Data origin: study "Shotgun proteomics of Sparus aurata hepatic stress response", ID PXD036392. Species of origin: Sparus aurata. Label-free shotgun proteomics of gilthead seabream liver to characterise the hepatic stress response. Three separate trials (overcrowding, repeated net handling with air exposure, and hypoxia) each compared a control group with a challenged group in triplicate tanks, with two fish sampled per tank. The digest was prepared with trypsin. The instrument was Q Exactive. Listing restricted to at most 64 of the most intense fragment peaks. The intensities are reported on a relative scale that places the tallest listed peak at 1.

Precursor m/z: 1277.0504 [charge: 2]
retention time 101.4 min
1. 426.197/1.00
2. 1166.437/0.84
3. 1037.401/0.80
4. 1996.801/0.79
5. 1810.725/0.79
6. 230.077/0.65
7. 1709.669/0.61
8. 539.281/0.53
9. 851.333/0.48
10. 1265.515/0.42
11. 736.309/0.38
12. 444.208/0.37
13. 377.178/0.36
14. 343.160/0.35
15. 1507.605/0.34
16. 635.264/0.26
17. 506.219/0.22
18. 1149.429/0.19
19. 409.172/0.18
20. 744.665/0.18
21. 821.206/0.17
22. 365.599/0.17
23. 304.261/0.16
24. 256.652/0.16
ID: DNLTLWTSDNQVEGEDTEESRD - 99%
PTMs: none | Precursor error: +3.0 ppm | Precursor neutral mass: 2552.086 Da | Residues the ladder does not order: D1-N2, S8-D9, N10-Q11, G14-E15, S20-D22
Peak assignments: 230.077 -> b2 | 343.160 -> b3 | 377.178 -> y3 | 426.197 -> b4-H2O | 444.208 -> b4 | 506.219 -> y4 | 539.281 -> b5-H2O | 635.264 -> y5 | 736.309 -> y6 | 851.333 -> y7 | 1037.401 -> y9 | 1149.429 -> y10-NH3 | 1166.437 -> y10 | 1265.515 -> y11 | 1507.605 -> y13 | 1709.669 -> y15 | 1810.725 -> y16 | 1996.801 -> y17